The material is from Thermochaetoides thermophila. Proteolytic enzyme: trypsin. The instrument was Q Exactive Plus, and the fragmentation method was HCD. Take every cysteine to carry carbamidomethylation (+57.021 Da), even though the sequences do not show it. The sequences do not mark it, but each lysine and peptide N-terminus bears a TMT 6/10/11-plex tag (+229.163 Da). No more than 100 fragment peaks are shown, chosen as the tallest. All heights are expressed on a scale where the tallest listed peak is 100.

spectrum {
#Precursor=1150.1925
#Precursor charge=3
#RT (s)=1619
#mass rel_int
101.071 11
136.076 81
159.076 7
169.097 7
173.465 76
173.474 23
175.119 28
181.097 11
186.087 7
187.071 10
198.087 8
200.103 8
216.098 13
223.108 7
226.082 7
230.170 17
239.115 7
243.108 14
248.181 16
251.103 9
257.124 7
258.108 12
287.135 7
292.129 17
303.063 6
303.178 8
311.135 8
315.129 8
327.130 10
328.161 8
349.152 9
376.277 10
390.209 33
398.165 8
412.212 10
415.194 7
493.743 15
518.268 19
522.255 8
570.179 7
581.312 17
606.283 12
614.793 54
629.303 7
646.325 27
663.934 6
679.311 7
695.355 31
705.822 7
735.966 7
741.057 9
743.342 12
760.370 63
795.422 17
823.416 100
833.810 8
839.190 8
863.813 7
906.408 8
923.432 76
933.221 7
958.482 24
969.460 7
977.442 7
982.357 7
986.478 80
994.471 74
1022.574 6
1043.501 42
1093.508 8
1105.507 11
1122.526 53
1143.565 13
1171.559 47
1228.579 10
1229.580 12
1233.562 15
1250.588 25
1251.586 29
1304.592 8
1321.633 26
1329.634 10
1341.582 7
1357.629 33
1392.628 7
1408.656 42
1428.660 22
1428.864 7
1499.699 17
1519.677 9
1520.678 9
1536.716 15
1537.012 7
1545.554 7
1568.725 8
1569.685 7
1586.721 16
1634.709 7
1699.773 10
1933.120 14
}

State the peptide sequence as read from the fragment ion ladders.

A neutral mass of 3447.556 Da follows from the precursor at m/z 1150.1925 with charge 3+.

With water plus a proton (19.018) as the starting point, the y ladder from the C-terminus reads:
y1 175.119: +156.101 = R
y2 303.178: +128.059 = Q
y3 390.209: +87.031 = S
y4 518.268: +128.059 = Q
y5 646.325: +128.057 = Q
y6 760.370: +114.045 = N
y7 923.432: +163.062 = Y
y8 994.471: +71.039 = A
y9 1122.526: +128.055 = Q
y10 1250.588: +128.062 = Q
y11 1321.633: +71.045 = A
y12 1408.656: +87.023 = S
y13 1536.716: +128.060 = Q
y14 1699.773: +163.057 = Y
Last y ion to whole peptide (MH+): 1748.79 = residues not identified by this step

Reading the b ions from the N-terminus, with a proton (1.007) as the start:
b? 581.312: +580.305 = residues not identified by this step
b? 695.355: +114.043 = N
b? 823.416: +128.061 = Q
b? 986.478: +163.062 = Y
b? 1043.501: +57.023 = G
b? 1171.559: +128.058 = Q
b? 1228.579: +57.020 = G
b? 1357.629: +129.050 = E
b? 1428.660: +71.031 = A
b? 1499.699: +71.039 = A
b? 1586.721: +87.022 = S

From b 1586.721, y 1699.773 and the neutral mass: 163.08 = Y

So far the sequence reads (580.305 Da)NQYGQGEAASYYQSAQQAYNQQSQR, with masses in place of the unread parts.

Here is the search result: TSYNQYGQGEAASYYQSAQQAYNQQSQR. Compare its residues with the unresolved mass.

[+229.1629]-TSY weighs 580.306, for the gap of 580.305.
The peptide's calculated mass is 3447.555 Da.

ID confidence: 99%
Marked peaks:
m/z 175.119: y1+
m/z 303.178: y2+
m/z 390.209: y3+
m/z 518.268: y4+
m/z 646.325: y5+
m/z 760.370: y6+
m/z 923.432: y7+
m/z 994.471: y8+
m/z 1122.526: y9+
m/z 1250.588: y10+
m/z 1321.633: y11+
m/z 1408.656: y12+
m/z 1536.716: y13+
m/z 1699.773: y14+
m/z 581.312: b3+
m/z 695.355: b4+
m/z 823.416: b5+
m/z 986.478: b6+
m/z 1043.501: b7+
m/z 1171.559: b8+
m/z 1228.579: b9+
m/z 1357.629: b10+
m/z 1428.660: b11+
m/z 1499.699: b12+
m/z 1586.721: b13+
m/z 629.303: y5-NH3+
m/z 743.342: y6-NH3+
m/z 906.408: y7-NH3+
m/z 977.442: y8-NH3+
m/z 1105.507: y9-NH3+
m/z 1233.562: y10-NH3+
m/z 1304.592: y11-NH3+
m/z 1519.677: y13-NH3+
m/z 969.460: b6-NH3+
m/z 1568.725: b13-H2O+
m/z 795.422: a5+
m/z 958.482: a6+
m/z 1143.565: a8+
m/z 1329.634: a10+
m/z 159.076: int(AS)
m/z 186.087: int(GQ)
m/z 187.071: int(GE)
m/z 198.087: int(QS-H2O)
m/z 200.103: int(AQ)
m/z 216.098: int(QS)
m/z 223.108: int(SY-CO)
m/z 243.108: int(NQ)
m/z 251.103: int(SY)
m/z 257.124: int(QQ)
m/z 258.108: int(GEA)
m/z 287.135: int(QSA)
m/z 292.129: int(QY)
m/z 315.129: int(QGE)
m/z 328.161: int(AQQ)
m/z 349.152: int(QYG)
m/z 415.194: int(QSAQ)
m/z 101.071: Imm-Q
m/z 136.076: Imm-Y
m/z 230.170: tag ion
m/z 1229.580: b9+ isotope
m/z 1251.586: y10+ isotope
m/z 1520.678: y13-NH3+ isotope